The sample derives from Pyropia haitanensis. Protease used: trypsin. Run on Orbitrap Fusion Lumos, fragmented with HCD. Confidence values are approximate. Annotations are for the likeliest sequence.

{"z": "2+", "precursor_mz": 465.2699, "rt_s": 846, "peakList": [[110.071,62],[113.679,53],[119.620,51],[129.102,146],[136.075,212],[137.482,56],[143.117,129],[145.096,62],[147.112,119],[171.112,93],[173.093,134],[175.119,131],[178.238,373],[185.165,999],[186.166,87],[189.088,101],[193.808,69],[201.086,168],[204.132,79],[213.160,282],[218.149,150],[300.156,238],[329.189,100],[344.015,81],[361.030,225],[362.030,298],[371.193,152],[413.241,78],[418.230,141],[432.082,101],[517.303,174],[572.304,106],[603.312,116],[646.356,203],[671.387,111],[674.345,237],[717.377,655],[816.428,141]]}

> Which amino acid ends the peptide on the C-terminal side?
Lysine (K).

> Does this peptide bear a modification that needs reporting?
No, none.

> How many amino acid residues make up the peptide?
9 residues.

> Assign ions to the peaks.
y1 +K 147.112
y2 +A 218.149
y4 +AE 418.230
y5 +V 517.303
y7 +AE 717.377
b2 +LV 213.160
b4 +AE 413.241
y1-H2O 129.102
a2 185.165
internal VAE 300.156
internal AEVA 371.193
a2 M+1 186.166

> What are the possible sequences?
1) LVAEVAEAK, very strong

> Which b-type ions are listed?
b2 and b4.

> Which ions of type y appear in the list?
y1, y2, y4, y5 and y7.